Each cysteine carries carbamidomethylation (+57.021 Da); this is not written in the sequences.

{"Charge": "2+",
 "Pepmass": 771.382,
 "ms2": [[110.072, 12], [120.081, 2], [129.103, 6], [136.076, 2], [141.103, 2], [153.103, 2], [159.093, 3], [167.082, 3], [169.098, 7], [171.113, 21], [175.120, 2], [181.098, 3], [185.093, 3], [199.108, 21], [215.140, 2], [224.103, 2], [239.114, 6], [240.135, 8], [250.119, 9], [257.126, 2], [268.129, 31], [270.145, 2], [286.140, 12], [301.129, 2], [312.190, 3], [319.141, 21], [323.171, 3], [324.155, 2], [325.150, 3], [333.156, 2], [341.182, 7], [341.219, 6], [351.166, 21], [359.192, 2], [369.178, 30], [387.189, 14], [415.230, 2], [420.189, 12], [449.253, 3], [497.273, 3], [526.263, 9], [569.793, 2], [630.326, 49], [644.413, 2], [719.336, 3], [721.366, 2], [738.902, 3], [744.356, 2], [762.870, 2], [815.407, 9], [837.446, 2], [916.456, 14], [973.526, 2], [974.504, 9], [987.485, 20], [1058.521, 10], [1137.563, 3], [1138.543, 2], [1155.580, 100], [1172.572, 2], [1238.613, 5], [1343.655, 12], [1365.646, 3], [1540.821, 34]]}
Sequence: TPSTPAATGQPLTHY, 99%
Modifications: none; Monoisotopic mass: 1540.7522 Da; Share of listed intensity explained: 78%; Peptide ends: one end was not made by the enzyme; Order not fixed by the main ion series: T1-P2, G9-Q10, P11-L12, H14-Y15
Peak annotations: 1155.580: y11, 630.326: y5, 268.129: b3-H2O, 369.178: b4-H2O, 171.113: a2, 319.141: y2, 199.108: b2, 987.485: y9, 387.189: b4, 916.456: y8, 420.189: y3, 110.072: imm. H, 286.140: b3, 1343.655: y13, 1058.521: y10, 815.407: y7, 526.263: internal PAATGQ, 240.135: internal PAA, 169.098: internal PA, 341.182: internal TPAA, 239.114: internal TH, 1238.613: y12-H2O, 449.253: internal PLTH, 312.190: internal PLT, 1137.563: y11-H2O, 185.093: internal PS, 167.082: internal PS-H2O, 181.098: b2-H2O, 359.192: a4, 215.140: internal LT, 270.145: internal TPA, 136.076: imm. Y, 762.870: p-NH3²⁺, 141.103: internal PA-CO, 301.129: y2-H2O, 1138.543: y11-NH3

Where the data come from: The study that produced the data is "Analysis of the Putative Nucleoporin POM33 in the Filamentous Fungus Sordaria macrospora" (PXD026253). Sampled organism(s): Sordaria macrospora. Experimental condition: material: mycelium; medium: biomalt maize medium (BMM), liquid; time: 3 days growth; extract: anti-TagRFP-T pulldown, in-gel tryptic digest. The digesting enzyme was trypsin. The instrument was Q Exactive HF. The software merged each recognised isotope cluster into one peak at charge 1.